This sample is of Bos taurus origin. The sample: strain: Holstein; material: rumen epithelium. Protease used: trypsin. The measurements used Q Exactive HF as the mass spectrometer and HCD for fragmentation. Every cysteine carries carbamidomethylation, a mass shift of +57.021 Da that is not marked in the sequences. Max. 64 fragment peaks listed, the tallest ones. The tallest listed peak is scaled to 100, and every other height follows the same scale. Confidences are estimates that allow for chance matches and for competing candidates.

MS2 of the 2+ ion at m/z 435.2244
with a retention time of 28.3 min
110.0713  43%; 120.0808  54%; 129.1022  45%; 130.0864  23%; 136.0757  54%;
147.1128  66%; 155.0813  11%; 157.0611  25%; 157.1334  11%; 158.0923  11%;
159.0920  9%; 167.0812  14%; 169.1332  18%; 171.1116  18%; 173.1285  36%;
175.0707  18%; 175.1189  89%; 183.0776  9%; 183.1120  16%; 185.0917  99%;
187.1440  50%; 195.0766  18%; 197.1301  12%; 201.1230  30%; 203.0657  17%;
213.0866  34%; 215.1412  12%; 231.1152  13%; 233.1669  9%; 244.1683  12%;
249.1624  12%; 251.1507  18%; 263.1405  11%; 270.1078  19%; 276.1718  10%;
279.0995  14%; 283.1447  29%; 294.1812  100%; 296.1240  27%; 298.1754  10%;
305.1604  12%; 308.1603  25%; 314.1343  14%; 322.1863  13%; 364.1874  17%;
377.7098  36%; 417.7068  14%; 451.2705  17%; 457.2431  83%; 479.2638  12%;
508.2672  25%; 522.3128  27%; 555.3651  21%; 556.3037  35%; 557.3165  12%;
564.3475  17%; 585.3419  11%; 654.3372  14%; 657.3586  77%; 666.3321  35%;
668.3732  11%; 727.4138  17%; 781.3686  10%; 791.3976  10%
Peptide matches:
1. DPTVYFK (0.99)
Modified residues: none
Elemental formula: C42H60N8O12
Monoisotopic mass: 868.4331 Da
Matched intensity: 51%
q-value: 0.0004
From protein: Calreticulin (CALR, P52193)
Order not fixed by the main ion series: none
Marked peaks: 147.1128 = y1 | 294.1812 = y2 | 457.2431 = y3 | 657.3586 = y5 | 377.7098 = y6++ | 213.0866 = b2 | 314.1343 = b3 | 129.1022 = y1-H2O | 130.0864 = y1-NH3 | 276.1718 = y2-H2O | 195.0766 = b2-H2O | 296.1240 = b3-H2O | 185.0917 = a2 | 173.1285 = int TV-CO | 183.1120 = int TV-H2O | 201.1230 = int TV | 263.1405 = int VY | 298.1754 = int PTV | 364.1874 = int TVY | 120.0808 = F immonium | 136.0757 = Y immonium